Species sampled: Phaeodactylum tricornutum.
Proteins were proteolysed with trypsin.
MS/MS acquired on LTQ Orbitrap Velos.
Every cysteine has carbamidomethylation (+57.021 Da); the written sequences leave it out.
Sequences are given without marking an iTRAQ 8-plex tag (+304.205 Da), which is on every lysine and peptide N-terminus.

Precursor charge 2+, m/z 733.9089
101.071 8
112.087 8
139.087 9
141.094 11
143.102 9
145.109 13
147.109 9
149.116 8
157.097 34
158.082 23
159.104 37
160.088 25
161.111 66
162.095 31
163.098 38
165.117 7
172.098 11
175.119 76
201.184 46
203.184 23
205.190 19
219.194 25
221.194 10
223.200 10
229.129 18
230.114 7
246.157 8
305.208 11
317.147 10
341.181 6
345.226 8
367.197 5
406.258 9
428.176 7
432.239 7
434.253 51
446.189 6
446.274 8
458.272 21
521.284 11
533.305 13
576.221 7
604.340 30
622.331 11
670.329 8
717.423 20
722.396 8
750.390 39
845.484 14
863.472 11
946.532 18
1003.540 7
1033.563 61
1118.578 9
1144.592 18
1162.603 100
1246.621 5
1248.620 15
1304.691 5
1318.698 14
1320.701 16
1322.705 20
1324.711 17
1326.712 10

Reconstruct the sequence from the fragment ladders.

For precursor m/z 733.9089 and charge 2+: neutral mass 1465.803 Da.

The y-ion series, read from the C-terminus, with a start of 19.018 (water plus a proton):
y1 175.119: +156.101 = R
y2 246.157: +71.038 = A
y3 345.226: +99.069 = V
y4 446.274: +101.048 = T
y5 533.305: +87.031 = S
y6 604.340: +71.035 = A
y7 717.423: +113.083 = L/I
y8 845.484: +128.061 = Q
y9 946.532: +101.048 = T
y10 1033.563: +87.031 = S
Spacing between the final y ion and MH+: 433.25 = E with the terminal +304.21

Series: b; read from: N-terminus; start: a proton (1.007):
b1 434.253: +433.246 = E with the terminal +304.21
b2 521.284: +87.031 = S
b3 622.331: +101.047 = T
b4 750.390: +128.059 = Q
b5 863.472: +113.082 = L/I

It matches ESTQIASTVAR, which is 1465.804 Da by calculation. Telling L from I takes more than these masses.

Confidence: 99%
Ion assignments: 175.119 = y1 | 1033.563 = y10 | 434.253 = b1 | 750.390 = b4 | 604.340 = y6 | 717.423 = y7 | 229.129 = y2-NH3 | 946.532 = y9 | 845.484 = y8 | 533.305 = y5 | 863.472 = b5 | 521.284 = b2 | 622.331 = b3 | 317.147 = int(STQ) | 406.258 = a1 | 446.274 = y4 | 112.087 = R-NH3 immonium | 101.071 = Q immonium | 722.396 = a4 | 246.157 = y2 | 345.226 = y3 | 1003.540 = b7-H2O